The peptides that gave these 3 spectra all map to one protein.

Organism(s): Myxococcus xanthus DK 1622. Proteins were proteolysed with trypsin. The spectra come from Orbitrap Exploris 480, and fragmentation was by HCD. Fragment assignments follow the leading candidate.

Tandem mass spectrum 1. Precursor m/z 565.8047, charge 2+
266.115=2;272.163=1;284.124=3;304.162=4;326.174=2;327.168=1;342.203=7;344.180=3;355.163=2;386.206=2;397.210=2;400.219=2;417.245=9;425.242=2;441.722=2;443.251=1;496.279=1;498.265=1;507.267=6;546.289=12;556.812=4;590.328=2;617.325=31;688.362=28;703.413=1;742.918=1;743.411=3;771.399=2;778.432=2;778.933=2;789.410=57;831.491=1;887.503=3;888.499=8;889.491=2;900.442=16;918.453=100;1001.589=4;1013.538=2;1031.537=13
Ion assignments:
y2 304.162
internal-LET-H2O 326.174
b3 342.203
internal-LET 344.180
y7-H2O++ 386.206
y3-NH3 400.219
y3 417.245
b4-H2O 425.242
b4 443.251
b5-H2O 496.279
y9-H2O++ 507.267
y4 546.289
y5 617.325
y6 688.362
y7-H2O 771.399
y7 789.410
y8-H2O 900.442
y8 918.453
y9 1031.537
Rank 1: VLETAAELER [near certain]

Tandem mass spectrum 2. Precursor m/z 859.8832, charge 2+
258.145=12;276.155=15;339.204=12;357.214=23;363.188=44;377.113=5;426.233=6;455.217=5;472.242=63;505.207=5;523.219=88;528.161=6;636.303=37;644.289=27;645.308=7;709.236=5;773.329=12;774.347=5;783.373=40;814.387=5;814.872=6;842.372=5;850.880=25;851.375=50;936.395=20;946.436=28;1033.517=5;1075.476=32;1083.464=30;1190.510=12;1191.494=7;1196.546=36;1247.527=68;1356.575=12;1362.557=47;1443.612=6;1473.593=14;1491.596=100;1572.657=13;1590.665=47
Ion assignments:
y2-H2O 258.145
y2 276.155
b3-H2O 339.204
b3 357.214
y3 363.188
internal-C[Carbamidomethyl]SE 377.113
b4-NH3 455.217
b4 472.242
y4-H2O 505.207
y4 523.219
y5 636.303
b6 644.289
b7 773.329
y6 783.373
parent-H2O++ 850.880
parent-NH3++ 851.375
b8 936.395
y7 946.436
y8 1075.476
b9 1083.464
y9 1190.510
b10 1196.546
y10 1247.527
b11 1356.575
y11 1362.557
b12 1443.612
y12-H2O 1473.593
y12 1491.596
b13 1572.657
y13 1590.665
Rank 1: KVEDGDEYFIC[Carbamidomethyl]SEK [near certain]

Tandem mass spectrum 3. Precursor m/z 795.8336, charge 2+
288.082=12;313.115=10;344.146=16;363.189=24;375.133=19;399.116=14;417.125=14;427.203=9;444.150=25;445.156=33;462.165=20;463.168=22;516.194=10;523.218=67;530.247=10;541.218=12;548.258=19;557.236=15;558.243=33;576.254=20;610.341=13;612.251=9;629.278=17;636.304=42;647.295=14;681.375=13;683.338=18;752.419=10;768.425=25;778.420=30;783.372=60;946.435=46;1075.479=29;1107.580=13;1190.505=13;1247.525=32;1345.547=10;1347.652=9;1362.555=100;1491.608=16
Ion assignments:
internal-DGD 288.082
b3 344.146
y3 363.189
internal-EDGD 417.125
b5 516.194
y4 523.218
y5 636.304
y6 783.372
y7 946.435
y8 1075.479
y9 1190.505
y10 1247.525
y11 1362.555
y12 1491.608
Rank 1: VEDGDEYFIC[Carbamidomethyl]SEK [near certain]

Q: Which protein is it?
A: FHA domain protein (MXAN_3104, Q1D7R6).

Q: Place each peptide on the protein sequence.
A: VLETAAELER (131-140), KVEDGDEYFICSEK (269-282), VEDGDEYFICSEK (270-282).

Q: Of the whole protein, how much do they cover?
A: 24 of its 288 residues (8%).